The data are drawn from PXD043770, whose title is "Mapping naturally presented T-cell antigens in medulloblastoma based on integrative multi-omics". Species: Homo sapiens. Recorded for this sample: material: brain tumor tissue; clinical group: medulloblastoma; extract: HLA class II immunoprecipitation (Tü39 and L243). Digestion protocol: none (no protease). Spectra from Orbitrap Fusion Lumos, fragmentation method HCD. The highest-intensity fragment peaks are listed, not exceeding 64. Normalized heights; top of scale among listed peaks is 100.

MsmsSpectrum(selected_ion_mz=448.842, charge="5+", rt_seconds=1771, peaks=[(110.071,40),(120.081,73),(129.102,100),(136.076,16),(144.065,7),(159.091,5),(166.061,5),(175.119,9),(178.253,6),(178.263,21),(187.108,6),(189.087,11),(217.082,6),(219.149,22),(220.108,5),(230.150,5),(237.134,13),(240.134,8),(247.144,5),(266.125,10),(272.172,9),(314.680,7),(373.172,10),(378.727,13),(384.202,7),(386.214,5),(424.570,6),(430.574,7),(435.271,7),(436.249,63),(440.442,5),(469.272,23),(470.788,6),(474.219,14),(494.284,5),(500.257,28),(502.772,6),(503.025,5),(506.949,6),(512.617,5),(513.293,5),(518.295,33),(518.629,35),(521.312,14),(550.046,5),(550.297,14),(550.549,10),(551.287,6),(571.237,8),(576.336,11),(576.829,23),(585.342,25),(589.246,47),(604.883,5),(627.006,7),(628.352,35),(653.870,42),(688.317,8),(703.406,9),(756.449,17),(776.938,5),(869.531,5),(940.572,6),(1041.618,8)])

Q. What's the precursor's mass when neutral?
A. First m/z − 1.00728, then × 5: 2239.174 Da.

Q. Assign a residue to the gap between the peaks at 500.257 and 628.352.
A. With a residue mass of 128.095, lysine (K) matches the gap of 128.095.

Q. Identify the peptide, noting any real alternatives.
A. DTKEDVFVHQTAIKKNNPR
Probability correct: 99%
Other contenders: none

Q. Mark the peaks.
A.
120.08	imm(F)
436.25	y11^3
589.25	b5
653.87	y11^2
110.07	imm(H)
518.63	y13^3+i
628.35	y5
518.30	y13^3
500.26	y4
585.34	y10^2
469.27	y12^3
576.83	y10-NH3^2
219.15	internal VF-CO
756.45	y6
521.31	y9^2
474.22	b4
378.73	y6^2
237.13	internal VH
189.09	a2
576.34	y10-H2O^2
266.13	internal HQ
373.17	internal KED
272.17	y2
703.41	y12^2
175.12	y1
571.24	b5-H2O
1041.62	y9
688.32	b6
314.68	y5^2
435.27	y7^2
384.20	internal FVH
470.79	y8^2
217.08	b2
940.57	y8
230.15	internal TK
386.21	y3
247.14	internal VF
776.94	y13^2
869.53	y7

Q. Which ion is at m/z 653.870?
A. That's y11^2 at m/z 653.870, in other words the last 11 residues (HQTAIKKNNPR), charge 2+.

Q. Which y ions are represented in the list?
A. y1, y2, y3, y4, y5, y6, y7, y8, y9, y10, y11, y12 and y13.

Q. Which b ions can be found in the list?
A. b2, b4, b5 and b6.